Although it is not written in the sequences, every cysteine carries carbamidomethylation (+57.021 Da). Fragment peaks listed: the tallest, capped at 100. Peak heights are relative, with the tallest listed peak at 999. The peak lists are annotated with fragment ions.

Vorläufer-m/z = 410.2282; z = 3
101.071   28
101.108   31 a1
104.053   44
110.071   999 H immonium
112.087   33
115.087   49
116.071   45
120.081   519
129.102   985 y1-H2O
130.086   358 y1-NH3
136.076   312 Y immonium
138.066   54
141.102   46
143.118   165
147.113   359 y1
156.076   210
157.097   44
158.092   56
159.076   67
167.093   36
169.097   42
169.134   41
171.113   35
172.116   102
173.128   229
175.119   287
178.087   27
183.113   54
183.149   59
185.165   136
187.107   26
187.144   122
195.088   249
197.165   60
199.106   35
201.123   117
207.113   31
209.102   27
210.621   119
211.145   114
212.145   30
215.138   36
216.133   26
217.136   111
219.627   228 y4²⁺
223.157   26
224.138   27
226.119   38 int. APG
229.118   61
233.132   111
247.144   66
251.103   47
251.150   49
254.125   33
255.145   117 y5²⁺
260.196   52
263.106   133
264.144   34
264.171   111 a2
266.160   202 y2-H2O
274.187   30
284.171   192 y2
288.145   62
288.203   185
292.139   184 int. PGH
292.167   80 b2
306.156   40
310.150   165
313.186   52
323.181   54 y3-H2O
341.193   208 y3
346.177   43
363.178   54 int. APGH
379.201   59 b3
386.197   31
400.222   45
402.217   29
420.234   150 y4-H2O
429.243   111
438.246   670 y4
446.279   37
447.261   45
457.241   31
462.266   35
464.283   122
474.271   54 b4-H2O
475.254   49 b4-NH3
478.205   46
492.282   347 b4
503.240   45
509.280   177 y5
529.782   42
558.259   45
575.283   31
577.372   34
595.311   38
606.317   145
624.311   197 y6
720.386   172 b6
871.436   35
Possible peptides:
- KYSILDAPGHK [0.99]
Modified residues: none; Chemical formula: C56H89N15O16; Calculated monoisotopic mass: 1227.6612 Da; Error: +1.3 ppm; Intensity explained: 53%; Bond coverage: 9 of 10; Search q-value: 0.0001; Source protein: Elongation factor 1-alpha (NCU04790, V5IKU8); Position in protein: 377-387; Organism: Neurospora crassa; Precursor neutral mass: 1227.663 Da

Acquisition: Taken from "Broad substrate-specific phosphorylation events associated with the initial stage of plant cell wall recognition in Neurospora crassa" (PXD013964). The sample was prepared from Neurospora crassa. The sample: strain: FGSC 2489; genotype: wild type; medium: Vogel's salts, pre-grown on 2% sucrose; treatment: glucomannodextrins; dose: 2 mM; time: 2 minute. Protein digestion was performed with trypsin. Spectrometer: Q Exactive.